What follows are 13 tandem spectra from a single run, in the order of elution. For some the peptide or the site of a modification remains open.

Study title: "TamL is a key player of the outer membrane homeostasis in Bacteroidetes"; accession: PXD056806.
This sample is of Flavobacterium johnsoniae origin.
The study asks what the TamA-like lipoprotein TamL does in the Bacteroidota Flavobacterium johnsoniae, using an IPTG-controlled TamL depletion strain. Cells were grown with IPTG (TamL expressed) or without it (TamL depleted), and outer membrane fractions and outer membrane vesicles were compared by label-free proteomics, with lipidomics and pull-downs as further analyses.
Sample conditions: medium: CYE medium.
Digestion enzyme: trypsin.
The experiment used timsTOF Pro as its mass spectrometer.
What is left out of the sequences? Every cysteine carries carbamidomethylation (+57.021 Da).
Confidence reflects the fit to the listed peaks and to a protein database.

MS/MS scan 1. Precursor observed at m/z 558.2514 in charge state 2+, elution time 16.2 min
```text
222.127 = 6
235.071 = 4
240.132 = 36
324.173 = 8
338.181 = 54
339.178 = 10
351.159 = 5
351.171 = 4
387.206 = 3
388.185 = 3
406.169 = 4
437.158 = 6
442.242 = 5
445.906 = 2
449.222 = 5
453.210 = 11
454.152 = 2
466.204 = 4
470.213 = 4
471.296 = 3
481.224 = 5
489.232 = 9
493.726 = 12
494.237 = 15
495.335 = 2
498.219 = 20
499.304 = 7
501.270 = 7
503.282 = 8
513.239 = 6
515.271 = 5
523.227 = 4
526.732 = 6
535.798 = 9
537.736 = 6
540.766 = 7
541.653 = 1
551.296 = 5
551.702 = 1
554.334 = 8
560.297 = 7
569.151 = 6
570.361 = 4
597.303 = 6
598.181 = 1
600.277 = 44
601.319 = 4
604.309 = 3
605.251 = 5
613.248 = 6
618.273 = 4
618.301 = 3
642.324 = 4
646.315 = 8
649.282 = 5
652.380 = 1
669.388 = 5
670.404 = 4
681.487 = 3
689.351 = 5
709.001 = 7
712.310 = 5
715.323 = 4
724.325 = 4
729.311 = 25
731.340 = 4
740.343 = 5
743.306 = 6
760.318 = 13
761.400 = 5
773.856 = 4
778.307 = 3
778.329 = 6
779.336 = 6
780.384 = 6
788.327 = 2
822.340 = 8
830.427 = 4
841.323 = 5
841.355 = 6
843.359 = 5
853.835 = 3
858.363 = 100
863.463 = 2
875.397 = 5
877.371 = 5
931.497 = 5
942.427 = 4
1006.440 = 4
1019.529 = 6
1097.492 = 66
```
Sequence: EKEEFDYR
Assignment confidence: secure, 99%
Next best: none
Chemical formula: C49H70N12O18 | Neutral mass: 1114.488 Da
Identified fragments:
338.18	y2
453.21	y3
600.28	y4
729.31	y5
858.36	y6
493.73	y7 2+
778.33	b6
841.32	y6-NH3
240.13	b2-H2O
498.22	b4-H2O
760.32	b6-H2O
779.34	b6 iso1

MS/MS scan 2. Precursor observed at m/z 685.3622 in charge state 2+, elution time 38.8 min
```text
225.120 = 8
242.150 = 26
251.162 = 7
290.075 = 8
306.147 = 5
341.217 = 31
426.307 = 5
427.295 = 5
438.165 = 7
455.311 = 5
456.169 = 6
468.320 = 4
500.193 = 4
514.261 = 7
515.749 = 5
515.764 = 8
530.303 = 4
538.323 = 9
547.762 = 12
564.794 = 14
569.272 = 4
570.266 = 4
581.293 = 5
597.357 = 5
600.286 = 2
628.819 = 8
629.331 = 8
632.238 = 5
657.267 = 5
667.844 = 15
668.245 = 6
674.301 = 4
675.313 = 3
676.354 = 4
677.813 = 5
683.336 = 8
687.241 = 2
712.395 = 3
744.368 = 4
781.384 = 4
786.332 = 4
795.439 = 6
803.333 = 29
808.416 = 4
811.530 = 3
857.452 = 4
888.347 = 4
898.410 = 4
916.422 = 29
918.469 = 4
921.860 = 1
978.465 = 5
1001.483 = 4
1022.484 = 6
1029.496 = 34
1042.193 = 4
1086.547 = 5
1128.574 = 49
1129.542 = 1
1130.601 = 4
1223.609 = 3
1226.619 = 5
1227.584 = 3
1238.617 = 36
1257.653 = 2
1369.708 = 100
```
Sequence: IQVILECTEHK
Assignment confidence: secure, 99%
Next best: none
Chemical formula: C59H100N16O19S | Neutral mass: 1368.710 Da
Identified fragments:
514.26	y4
674.30	y5
803.33	y6
916.42	y7
1029.50	y8
1128.57	y9
564.79	y9 2+
628.82	y10 2+
242.15	b2
341.22	b3
1086.55	b9
1223.61	b10
657.27	y5-NH3
898.41	y7-H2O
1238.62	y10-H2O
225.12	b2-NH3
676.35	prec-H2O 2+
1369.71	prec

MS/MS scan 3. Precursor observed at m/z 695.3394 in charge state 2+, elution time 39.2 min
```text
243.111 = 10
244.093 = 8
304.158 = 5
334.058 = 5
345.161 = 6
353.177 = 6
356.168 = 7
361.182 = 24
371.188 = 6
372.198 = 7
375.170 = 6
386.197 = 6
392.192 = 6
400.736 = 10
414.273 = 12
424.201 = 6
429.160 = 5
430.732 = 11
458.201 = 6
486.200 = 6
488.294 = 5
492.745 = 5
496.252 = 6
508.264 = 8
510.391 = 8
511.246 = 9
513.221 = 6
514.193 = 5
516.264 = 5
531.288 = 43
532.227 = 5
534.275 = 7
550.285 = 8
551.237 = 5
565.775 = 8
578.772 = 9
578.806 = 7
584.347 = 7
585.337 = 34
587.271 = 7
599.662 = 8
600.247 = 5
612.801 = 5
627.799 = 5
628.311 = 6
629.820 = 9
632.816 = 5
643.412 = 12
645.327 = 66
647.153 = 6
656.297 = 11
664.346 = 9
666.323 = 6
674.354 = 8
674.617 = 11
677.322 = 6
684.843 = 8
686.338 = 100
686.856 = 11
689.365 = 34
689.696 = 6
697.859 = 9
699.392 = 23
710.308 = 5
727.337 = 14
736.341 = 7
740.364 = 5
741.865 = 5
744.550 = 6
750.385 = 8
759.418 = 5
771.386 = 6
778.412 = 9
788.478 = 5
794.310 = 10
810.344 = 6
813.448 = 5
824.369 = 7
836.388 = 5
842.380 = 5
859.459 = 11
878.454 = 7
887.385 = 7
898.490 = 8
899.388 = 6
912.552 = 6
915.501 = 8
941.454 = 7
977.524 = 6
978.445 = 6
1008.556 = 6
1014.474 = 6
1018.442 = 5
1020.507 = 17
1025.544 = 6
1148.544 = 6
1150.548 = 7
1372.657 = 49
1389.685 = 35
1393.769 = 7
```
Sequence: QIECTINGIGER
Assignment confidence: secure, 99%
Next best: none
Chemical formula: C56H96N18O21S | Neutral mass: 1388.664 Da
Identified fragments:
304.16	y2
361.18	y3
531.29	y5
645.33	y6
859.46	y8
1148.54	y10
371.19	b3
628.31	y6-NH3
565.78	y10-H2O 2+
353.18	b3-H2O
513.22	b4-H2O
514.19	b4-NH3
727.34	b6-H2O
842.38	b7-NH3
899.39	b8-NH3
686.34	prec-H2O 2+
375.17	CTI internal

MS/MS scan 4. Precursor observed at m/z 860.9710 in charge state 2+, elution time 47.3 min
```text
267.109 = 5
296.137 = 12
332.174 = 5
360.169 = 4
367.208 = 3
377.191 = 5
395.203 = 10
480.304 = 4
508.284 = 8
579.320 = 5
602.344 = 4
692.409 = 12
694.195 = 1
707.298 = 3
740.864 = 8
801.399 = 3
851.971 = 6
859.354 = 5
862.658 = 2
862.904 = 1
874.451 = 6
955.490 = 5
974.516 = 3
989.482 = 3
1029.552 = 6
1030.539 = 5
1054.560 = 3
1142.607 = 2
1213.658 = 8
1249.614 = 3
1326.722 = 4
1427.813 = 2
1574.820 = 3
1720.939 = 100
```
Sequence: GHTVIAIGQNAGEVAGVK
Assignment confidence: probable, 90%
Next best: none
Chemical formula: C74H125N23O24 | Neutral mass: 1719.927 Da
Identified fragments:
602.34	y6
1029.55	y11
1142.61	y12
1213.66	y13
1326.72	y14
296.14	b3
395.20	b4
508.28	b5
579.32	b6
692.41	b7
1574.82	b17
955.49	y10-NH3
377.19	b4-H2O
974.52	b10-NH3
367.21	a4
851.97	prec-H2O 2+

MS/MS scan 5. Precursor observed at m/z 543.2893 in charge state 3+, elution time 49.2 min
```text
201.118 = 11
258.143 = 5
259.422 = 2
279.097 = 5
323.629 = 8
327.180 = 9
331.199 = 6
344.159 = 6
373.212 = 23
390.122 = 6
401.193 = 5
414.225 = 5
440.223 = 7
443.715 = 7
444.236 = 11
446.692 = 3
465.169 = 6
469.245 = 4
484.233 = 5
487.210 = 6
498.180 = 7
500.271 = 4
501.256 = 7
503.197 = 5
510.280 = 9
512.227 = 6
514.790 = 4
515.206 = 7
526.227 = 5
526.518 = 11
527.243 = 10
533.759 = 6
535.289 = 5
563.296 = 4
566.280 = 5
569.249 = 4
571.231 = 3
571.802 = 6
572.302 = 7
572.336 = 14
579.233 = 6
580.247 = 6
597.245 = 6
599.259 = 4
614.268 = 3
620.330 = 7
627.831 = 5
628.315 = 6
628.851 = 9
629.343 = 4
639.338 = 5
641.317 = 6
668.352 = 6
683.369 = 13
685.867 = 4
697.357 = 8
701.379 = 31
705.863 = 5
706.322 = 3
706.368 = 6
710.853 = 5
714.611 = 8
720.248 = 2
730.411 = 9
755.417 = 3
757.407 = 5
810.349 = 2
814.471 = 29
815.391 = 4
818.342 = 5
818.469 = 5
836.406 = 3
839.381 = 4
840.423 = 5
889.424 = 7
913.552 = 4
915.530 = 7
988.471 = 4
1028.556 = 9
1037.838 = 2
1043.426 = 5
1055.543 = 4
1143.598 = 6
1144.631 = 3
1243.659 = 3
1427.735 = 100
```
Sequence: TVGDLNDVIEKAPEK
Assignment confidence: secure, 99%
Next best: none
Chemical formula: C70H118N18O26 | Neutral mass: 1626.846 Da
Identified fragments:
373.21	y3
572.34	y5
701.38	y6
814.47	y7
913.55	y8
1028.56	y9
514.79	y9 2+
571.80	y10 2+
685.87	y12 2+
1427.74	y13
258.14	b3
683.37	y6-H2O
563.30	y10-NH3 2+
705.86	y13-NH3 2+
668.35	b13-NH3 2+
572.30	y10 2+ iso1
706.37	y13-NH3 2+ iso1

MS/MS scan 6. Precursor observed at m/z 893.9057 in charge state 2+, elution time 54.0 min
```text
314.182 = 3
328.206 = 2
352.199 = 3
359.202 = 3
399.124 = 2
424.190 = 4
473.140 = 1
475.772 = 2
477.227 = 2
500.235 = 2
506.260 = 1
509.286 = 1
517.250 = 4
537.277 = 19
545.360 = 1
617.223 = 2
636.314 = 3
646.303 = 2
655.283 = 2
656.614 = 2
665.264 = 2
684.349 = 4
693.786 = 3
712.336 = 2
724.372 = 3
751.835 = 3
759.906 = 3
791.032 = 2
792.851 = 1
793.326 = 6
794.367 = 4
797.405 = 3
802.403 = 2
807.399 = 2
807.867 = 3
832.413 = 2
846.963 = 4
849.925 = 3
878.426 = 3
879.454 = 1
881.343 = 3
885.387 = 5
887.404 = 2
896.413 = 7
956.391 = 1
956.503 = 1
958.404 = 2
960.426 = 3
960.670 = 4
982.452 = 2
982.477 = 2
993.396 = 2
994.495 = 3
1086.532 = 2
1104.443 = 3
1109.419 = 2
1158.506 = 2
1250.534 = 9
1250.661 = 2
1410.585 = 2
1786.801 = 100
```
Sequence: NATHLFFYGAGCGTDR
Assignment confidence: probable, 90%
Next best: none
Chemical formula: C78H111N23O24S | Neutral mass: 1785.797 Da
Identified fragments:
665.26	y6
793.33	y8
956.39	y9
1250.53	y11
424.19	b4
537.28	b5
684.35	b6
994.50	b8
792.85	y14-NH3 2+
517.25	b9-H2O 2+
509.29	a5
885.39	prec-NH3 2+
1786.80	prec
352.20	THL internal

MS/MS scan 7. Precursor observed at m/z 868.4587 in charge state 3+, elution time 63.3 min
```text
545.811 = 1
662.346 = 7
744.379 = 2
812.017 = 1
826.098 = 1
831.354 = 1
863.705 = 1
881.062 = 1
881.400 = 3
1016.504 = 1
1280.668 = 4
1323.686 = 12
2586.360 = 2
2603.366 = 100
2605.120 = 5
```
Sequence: EGNSILRPIHYPPITSEPENAIR
Assignment confidence: uncertain, 60%
Next best: none
Neutral mass: 2602.354 Da
Identified fragments:
1016.50	y9
1323.69	y12
662.35	y12 2+
1280.67	b11
2603.37	prec

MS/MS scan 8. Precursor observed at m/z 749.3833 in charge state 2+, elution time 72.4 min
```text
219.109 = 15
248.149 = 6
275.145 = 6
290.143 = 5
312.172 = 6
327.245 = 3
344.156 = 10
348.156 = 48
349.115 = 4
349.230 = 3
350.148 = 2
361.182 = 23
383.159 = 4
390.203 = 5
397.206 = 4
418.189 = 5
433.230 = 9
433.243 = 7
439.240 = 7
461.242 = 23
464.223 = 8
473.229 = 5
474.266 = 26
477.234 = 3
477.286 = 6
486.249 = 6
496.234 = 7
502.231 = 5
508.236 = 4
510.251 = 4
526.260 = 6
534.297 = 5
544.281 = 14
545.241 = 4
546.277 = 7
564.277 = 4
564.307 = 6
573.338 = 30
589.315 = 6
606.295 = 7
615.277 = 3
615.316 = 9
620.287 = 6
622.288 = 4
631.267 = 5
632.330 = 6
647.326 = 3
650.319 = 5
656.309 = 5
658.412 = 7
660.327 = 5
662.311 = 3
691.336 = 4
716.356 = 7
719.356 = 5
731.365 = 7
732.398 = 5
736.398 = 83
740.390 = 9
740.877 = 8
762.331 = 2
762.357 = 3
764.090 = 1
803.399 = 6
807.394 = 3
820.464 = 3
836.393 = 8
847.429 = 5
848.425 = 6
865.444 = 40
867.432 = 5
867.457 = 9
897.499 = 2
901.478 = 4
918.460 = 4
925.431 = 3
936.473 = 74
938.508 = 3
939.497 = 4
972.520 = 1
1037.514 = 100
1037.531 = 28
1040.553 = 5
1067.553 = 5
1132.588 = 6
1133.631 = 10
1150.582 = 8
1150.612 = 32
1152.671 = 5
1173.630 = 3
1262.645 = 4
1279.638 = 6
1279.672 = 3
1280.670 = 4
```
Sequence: AFELTAEYVIADR
Assignment confidence: secure, 99%
Next best: none
Chemical formula: C68H104N16O22 | Neutral mass: 1496.752 Da
Identified fragments:
290.14	y2
361.18	y3
474.27	y4
573.34	y5
736.40	y6
865.44	y7
433.23	y7 2+
936.47	y8
1037.53	y9
1150.61	y10
1279.64	y11
219.11	b2
348.16	b3
461.24	b4
762.36	b7
925.43	b8
344.16	y3-NH3
847.43	y7-H2O
848.43	y7-NH3
918.46	y8-H2O
1132.59	y10-H2O
1262.65	y11-NH3
544.28	b5-H2O
615.32	b6-H2O
433.24	a4
740.39	prec-H2O 2+
740.88	prec-NH3 2+
390.20	FEL internal

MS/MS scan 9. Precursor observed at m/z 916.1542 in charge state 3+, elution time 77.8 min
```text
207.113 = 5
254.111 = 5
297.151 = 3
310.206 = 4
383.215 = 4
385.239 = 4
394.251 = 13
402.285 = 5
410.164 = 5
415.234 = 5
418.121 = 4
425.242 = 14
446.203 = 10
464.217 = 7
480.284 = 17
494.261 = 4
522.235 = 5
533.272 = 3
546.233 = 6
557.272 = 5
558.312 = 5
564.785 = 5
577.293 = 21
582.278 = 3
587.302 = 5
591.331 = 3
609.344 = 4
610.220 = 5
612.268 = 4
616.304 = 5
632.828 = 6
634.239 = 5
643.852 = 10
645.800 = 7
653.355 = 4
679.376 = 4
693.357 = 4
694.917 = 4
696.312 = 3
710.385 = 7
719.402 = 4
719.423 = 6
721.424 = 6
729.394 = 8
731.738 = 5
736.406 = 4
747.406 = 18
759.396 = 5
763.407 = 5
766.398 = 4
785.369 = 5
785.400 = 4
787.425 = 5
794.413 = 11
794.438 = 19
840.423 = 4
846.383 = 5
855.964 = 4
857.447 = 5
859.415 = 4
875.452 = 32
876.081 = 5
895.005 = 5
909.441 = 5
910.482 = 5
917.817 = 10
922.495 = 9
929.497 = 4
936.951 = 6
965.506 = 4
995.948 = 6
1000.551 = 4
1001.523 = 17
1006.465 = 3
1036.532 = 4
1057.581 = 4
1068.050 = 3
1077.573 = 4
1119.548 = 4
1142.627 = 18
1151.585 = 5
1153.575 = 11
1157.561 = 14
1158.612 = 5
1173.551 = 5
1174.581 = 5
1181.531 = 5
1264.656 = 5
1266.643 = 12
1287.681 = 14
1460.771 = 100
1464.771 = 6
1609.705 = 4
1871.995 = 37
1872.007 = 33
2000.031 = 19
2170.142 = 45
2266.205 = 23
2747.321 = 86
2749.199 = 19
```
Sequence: SGFTAIGLQPNSLPVIDNQSQVSFVK
Assignment confidence: probable, 90%
Next best: none
Chemical formula: C123H196N32O39 | Neutral mass: 2745.441 Da
Identified fragments:
480.28	y4
794.44	y7
922.50	y8
1036.53	y9
1151.59	y10
1264.66	y11
632.83	y11 2+
1460.77	y13
787.43	y14 2+
1872.00	y17
2000.03	y18
2170.14	y20
464.22	b5
577.29	b6
747.41	b8
875.45	b9
2266.21	y21-NH3
446.20	b5-H2O
616.30	b7-H2O
729.39	b8-H2O
857.45	b9-H2O
1464.77	b15-H2O
719.40	a8
910.48	prec-NH3 3+

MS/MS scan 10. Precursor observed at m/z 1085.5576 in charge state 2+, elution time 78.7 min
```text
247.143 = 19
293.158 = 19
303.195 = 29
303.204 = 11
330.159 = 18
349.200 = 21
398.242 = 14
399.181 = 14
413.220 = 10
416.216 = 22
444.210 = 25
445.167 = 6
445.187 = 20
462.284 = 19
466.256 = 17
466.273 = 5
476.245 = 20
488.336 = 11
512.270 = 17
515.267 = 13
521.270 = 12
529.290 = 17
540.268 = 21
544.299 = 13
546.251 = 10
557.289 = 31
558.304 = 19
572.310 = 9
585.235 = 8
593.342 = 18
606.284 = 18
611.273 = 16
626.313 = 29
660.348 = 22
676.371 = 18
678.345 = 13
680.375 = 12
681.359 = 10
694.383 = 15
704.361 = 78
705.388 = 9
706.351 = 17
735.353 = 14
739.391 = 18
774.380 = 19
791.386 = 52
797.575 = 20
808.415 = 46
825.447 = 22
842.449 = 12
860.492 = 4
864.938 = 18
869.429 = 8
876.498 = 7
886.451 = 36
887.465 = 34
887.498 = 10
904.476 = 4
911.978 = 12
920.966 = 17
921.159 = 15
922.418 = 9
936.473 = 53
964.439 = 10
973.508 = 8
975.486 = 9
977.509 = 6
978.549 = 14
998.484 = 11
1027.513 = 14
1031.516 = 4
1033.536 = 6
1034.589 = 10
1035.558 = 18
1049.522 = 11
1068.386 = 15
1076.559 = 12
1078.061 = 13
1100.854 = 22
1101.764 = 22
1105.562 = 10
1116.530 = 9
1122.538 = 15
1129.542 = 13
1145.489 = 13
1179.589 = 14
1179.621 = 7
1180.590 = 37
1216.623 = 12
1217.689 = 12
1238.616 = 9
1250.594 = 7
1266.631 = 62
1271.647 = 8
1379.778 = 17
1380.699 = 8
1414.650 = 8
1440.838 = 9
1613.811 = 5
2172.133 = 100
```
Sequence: TDINLFSISGSVQNDLYGVK
Assignment confidence: secure, 99%
Next best: none
Chemical formula: C96H152N24O33 | Neutral mass: 2169.101 Da
Identified fragments:
303.20	y3
466.27	y4
694.38	y6
808.42	y7
936.47	y8
1035.56	y9
1179.59	y11
1266.63	y12
1613.81	y15
920.97	y17 2+
977.51	y18 2+
330.16	b3
444.21	b4
557.29	b5
704.36	b6
791.39	b7
904.48	b8
676.37	y6-H2O
1105.56	y10-NH3
681.36	y13-H2O 2+
911.98	y17-H2O 2+
540.27	b5-NH3
774.38	b7-NH3
886.45	b8-H2O
887.47	b8-NH3
973.51	b9-H2O
1031.52	b10-NH3
1216.62	b12-H2O
416.22	a4
1076.56	prec-H2O 2+

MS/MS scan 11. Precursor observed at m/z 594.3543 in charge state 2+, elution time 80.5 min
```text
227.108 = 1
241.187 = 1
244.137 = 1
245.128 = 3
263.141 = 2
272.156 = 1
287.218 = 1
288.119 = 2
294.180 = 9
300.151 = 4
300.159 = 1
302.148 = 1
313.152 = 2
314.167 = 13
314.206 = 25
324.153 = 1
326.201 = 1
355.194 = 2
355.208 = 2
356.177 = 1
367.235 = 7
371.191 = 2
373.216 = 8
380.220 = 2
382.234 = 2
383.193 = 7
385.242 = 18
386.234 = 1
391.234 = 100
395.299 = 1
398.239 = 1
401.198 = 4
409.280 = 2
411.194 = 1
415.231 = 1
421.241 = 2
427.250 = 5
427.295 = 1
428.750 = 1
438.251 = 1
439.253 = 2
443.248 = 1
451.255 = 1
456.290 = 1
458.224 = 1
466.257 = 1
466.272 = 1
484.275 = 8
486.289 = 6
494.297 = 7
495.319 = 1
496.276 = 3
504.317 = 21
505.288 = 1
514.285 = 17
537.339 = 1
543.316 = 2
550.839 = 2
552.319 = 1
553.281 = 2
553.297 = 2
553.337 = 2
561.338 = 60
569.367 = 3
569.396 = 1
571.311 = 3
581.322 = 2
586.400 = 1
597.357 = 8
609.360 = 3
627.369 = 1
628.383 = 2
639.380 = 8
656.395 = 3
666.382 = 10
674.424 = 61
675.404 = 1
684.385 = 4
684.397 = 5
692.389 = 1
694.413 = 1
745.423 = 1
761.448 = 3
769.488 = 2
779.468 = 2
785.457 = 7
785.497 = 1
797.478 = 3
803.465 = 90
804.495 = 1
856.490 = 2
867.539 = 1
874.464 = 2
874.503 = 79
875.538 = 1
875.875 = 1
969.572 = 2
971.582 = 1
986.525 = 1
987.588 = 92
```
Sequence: SLLAELGLPFK
Assignment confidence: secure, 99%
Next best: none
Chemical formula: C57H94N12O15 | Neutral mass: 1186.694 Da
Identified fragments:
294.18	y2
391.23	y3
504.32	y4
561.34	y5
674.42	y6
803.47	y7
874.50	y8
987.59	y9
494.30	y9 2+
550.84	y10 2+
314.21	b3
385.24	b4
514.29	b5
627.37	b6
684.40	b7
797.48	b8
785.46	y7-H2O
856.49	y8-H2O
428.75	y8-H2O 2+
969.57	y9-H2O
367.24	b4-H2O
496.28	b5-H2O
609.36	b6-H2O
666.38	b7-H2O
779.47	b8-H2O
486.29	a5
656.40	a7
245.13	PF internal
371.19	AELG internal
415.23	GLPF internal

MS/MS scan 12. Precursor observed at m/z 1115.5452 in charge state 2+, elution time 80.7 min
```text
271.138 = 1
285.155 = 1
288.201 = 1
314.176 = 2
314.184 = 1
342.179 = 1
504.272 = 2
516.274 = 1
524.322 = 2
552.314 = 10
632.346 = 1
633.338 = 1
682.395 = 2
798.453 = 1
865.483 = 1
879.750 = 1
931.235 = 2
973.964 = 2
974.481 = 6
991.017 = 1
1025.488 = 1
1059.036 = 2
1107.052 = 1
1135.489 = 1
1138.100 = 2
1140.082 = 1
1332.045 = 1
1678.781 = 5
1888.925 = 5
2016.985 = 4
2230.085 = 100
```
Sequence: GGVAGPLPFVFYDYDQTDLR
Assignment confidence: probable, 90%
Next best: none
Chemical formula: C104H148N24O31 | Neutral mass: 2229.076 Da
Identified fragments:
288.20	y2
504.27	y4
632.35	y5
1678.78	y13
1888.93	y15
2016.99	y17
285.16	b4
342.18	b5
552.31	b7
314.18	a5
524.32	a7
1107.05	prec-NH3 2+
2230.09	prec

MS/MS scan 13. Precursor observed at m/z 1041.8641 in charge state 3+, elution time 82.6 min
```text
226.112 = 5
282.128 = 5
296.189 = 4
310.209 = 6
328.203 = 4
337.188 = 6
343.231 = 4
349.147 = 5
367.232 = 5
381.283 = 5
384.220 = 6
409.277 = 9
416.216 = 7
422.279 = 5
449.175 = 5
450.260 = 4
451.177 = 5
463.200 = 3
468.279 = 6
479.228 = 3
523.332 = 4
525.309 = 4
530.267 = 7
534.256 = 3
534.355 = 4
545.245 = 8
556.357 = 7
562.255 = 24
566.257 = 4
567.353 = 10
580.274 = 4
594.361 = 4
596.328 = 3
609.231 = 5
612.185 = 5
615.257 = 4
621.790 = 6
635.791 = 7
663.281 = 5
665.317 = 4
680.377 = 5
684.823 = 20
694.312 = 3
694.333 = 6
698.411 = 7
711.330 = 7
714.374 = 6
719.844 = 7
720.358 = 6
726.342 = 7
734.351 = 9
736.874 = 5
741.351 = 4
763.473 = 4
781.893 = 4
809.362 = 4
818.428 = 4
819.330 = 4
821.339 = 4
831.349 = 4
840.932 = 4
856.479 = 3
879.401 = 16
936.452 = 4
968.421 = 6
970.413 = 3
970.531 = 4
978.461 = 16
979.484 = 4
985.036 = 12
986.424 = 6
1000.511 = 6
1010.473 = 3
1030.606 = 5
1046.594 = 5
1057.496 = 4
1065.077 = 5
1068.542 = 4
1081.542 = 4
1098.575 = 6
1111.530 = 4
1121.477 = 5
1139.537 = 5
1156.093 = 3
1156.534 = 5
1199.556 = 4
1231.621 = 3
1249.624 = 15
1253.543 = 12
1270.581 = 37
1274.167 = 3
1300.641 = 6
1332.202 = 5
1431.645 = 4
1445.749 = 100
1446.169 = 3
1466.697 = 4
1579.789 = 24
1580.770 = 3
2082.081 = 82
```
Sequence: TTDMIFNYAVNPVLVPVGTIVANGGTMSNK
Assignment confidence: probable, 90%
Next best: none
Chemical formula: C138H223N35O43S2 | Neutral mass: 3122.570 Da
Identified fragments:
479.23	y4
580.27	y5
694.31	y7
879.40	y9
978.46	y10
1249.62	y13
1445.75	y15
449.18	b4
562.26	b5
986.42	b8
1156.53	b10
1270.58	b11
1466.70	b13
1579.79	b14
282.13	y5-NH3 2+
1231.62	y13-H2O
714.37	y15-H2O 2+
968.42	b8-H2O
1253.54	b11-NH3
534.26	a5
468.28	PVGTI internal
567.35	PVGTIV internal